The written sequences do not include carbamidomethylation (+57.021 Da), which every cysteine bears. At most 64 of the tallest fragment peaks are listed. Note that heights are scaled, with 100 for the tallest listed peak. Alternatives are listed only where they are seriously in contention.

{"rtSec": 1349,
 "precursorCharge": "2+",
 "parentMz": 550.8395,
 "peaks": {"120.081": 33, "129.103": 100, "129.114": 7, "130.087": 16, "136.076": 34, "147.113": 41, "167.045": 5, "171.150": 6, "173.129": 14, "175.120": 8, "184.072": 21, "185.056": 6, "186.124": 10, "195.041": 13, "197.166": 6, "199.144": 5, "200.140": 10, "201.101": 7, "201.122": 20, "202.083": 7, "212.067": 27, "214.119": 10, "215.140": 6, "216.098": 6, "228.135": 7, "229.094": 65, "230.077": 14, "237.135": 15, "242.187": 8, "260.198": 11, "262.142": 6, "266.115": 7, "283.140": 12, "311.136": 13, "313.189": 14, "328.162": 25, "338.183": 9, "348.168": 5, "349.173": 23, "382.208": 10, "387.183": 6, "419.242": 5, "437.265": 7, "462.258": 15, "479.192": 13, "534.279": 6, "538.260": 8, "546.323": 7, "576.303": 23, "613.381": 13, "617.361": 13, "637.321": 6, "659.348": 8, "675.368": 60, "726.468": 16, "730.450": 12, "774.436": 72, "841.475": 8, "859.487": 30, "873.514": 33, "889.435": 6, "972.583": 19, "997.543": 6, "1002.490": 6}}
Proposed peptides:
  KLELATGQLK (0.99)
Modified residues: none
Calculated monoisotopic mass: 1099.6601 Da
Share of listed intensity explained: 25%
Bond coverage: 7 of 9
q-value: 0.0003
Precursor neutral mass: 1099.664 Da
Peak identities:
y1 +K	147.113
y2 +L	260.198
y5 +TGQ	546.323
y6 +A	617.361
y7 +L	730.450
y8 +E	859.487
y9 +L	972.583
b2 +KL	242.187
b8	841.475
y1-H2O	129.103
y1-NH3	130.087
Probably mixed in: NNVVVNLSDK, 2+, precursor 551.30. Ions: b2 229.094, y2 262.142, b3 328.162, y3 349.173, y4 462.258, y5 576.303, y6 675.368, y7 774.436

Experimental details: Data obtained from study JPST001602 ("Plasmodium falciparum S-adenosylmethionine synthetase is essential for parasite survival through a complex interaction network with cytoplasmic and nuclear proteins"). The sample: organism: Plasmodium falciparum; strain: NF54; extract: streptavidin pull-down of biotinylated proteins; method: nanoLC-MS/MS Orbitrap Exploris 480 DDA positive mode. Proteins were digested with trypsin. The fragments were produced by HCD.